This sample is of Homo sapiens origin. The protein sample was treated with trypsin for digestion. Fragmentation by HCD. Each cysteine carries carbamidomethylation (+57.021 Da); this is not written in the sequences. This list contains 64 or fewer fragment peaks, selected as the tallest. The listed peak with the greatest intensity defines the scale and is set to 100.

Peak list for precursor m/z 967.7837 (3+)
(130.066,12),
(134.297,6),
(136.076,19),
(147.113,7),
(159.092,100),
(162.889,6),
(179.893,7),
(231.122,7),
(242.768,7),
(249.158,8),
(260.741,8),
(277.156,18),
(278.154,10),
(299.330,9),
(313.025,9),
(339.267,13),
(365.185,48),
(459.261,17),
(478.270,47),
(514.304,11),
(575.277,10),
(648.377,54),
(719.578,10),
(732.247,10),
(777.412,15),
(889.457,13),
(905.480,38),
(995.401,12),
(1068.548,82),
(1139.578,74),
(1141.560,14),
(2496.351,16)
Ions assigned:
  136.076 Y immonium
  147.113 y1
  159.092 W immonium
  249.158 a2
  277.156 b2
  278.154 y2
  365.185 y3
  459.261 b4-H2O
  478.270 y4
  648.377 y6
  905.480 y8
  1068.548 y9
  1139.578 y10
Sequence: LYTVFNAFDDDSTSWAYQEGILSMK - 0.90
Chemical formula: C132H189N29O43S; Calculated mass: 2900.3215 Da; Mass error: +2.7 ppm; Intensity explained: 73%; Bonds covered: 9 of 24; From protein: Raftlin-2 (RFTN2, Q52LD8); Protein's organism: Homo sapiens; Precursor neutral mass: 2900.329 Da